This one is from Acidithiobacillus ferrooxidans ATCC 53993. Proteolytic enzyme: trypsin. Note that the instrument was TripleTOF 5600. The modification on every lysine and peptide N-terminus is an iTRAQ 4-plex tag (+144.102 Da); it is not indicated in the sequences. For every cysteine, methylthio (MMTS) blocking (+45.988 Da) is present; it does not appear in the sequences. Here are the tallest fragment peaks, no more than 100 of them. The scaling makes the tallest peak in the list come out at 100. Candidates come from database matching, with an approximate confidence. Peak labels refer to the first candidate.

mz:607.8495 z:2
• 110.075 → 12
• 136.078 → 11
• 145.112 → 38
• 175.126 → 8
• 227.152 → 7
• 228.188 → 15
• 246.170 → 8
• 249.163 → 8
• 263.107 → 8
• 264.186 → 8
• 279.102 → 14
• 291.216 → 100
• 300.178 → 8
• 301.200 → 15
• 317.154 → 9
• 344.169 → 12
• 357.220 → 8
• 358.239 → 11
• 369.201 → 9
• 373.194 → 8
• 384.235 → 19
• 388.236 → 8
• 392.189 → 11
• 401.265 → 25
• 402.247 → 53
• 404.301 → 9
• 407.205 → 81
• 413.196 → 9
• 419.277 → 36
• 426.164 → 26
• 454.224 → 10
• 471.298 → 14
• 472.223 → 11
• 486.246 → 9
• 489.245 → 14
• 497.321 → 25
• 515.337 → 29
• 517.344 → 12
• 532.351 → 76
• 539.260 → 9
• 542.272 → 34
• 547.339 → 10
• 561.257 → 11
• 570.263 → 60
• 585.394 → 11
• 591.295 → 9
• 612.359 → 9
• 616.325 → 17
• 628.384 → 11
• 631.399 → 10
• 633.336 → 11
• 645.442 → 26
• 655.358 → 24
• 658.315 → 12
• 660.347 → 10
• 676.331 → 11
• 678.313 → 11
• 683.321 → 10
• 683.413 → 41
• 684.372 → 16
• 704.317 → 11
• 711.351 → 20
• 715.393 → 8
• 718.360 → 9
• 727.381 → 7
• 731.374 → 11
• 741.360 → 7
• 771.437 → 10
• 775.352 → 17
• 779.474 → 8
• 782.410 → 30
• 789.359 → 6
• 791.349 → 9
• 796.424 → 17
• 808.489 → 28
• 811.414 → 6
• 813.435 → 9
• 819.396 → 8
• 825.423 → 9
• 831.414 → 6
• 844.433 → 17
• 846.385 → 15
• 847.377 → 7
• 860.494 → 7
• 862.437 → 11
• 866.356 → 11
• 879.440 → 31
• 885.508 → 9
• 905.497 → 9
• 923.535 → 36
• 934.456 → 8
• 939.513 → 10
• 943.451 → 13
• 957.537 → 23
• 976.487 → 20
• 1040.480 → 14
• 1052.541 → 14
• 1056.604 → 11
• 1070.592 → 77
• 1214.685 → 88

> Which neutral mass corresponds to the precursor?
Applying (m/z − 1.00728) × 2 yields 1213.684 Da.

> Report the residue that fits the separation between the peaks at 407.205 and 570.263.
Taking the difference yields 163.058, in agreement with tyrosine (Y), residue mass 163.063.

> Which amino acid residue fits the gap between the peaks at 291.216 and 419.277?
The distance between the peaks is 128.061, which fits the residue mass of glutamine (Q), 128.059.

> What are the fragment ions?
136.078 [Imm-Y]; 264.186 [a1]; 291.216 [y1]; 401.265 [y2-18]; 402.247 [y2-17]; 407.205 [b2]; 419.277 [y2]; 515.337 [y3-17]; 532.351 [y3]; 542.272 [a3]; 570.263 [b3]; 645.442 [y4]; 796.424 [b5]; 923.535 [y6]

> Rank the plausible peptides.
FDYILQK
Reliability: 0.99